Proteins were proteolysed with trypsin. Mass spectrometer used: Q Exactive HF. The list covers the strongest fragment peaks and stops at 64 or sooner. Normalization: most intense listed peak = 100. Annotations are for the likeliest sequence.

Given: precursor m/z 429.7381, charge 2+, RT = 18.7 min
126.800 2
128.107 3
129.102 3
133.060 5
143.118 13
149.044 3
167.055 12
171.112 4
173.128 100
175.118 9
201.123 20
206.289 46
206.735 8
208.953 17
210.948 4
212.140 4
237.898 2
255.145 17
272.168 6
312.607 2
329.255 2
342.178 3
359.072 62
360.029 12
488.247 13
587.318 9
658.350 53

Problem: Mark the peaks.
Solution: {"175.118": "y1 +R", "272.168": "y2 +P", "488.247": "y4 +ES", "587.318": "y5 +V", "658.350": "y6 +A", "201.123": "b2 +SI", "255.145": "y2-NH3", "342.178": "y3-NH3", "173.128": "a2", "143.118": "internal AV-CO", "171.112": "internal AV"}

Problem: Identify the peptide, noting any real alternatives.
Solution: SIAVESPR, 0.99

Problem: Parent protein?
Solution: Signal recognition particle 19 kDa protein (srp19, Q8TZT9), residues 26 to 33.

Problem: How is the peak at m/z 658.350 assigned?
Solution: m/z 658.350, ion y6, the last 6 residues (AVESPR), charge 1+.

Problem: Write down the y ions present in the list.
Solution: y1, y2, y4, y5 and y6.

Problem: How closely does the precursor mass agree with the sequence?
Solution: Computed m/z 429.7376, giving +1.1 ppm error.